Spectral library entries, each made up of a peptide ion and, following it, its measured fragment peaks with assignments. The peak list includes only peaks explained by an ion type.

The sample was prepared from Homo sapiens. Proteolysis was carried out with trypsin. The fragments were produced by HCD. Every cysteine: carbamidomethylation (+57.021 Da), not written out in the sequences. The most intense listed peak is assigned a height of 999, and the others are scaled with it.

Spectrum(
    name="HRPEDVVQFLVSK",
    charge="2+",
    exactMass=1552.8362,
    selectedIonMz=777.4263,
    msms=[
    (554.782, 999, "b9²⁺"),
    (120.081, 787, "immonium F"),
    (481.247, 755, "b8²⁺"),
    (234.146, 737, "y2"),
    (129.103, 641, "y1-H2O"),
    (200.140, 568, "internal-VQ-CO"),
    (147.113, 473, "y1"),
    (110.072, 448, "immonium H"),
    (611.324, 441, "b10²⁺"),
    (130.087, 295, "y1-NH3"),
    (961.489, 264, "b8"),
    (228.135, 261, "internal-VQ"),
    (333.215, 258, "y3"),
    (1221.639, 244, "b10"),
    (833.430, 238, "b7"),
    (1108.557, 221, "b9"),
    (1320.721, 197, "b11"),
    (635.292, 179, "b5"),
    (294.168, 162, "b2"),
    (1080.564, 141, "a9"),
    (768.417, 130, "parent-H2O²⁺"),
    (1260.697, 127, "y11"),
    (216.136, 121, "y2-H2O")
]
)
Reliability: firm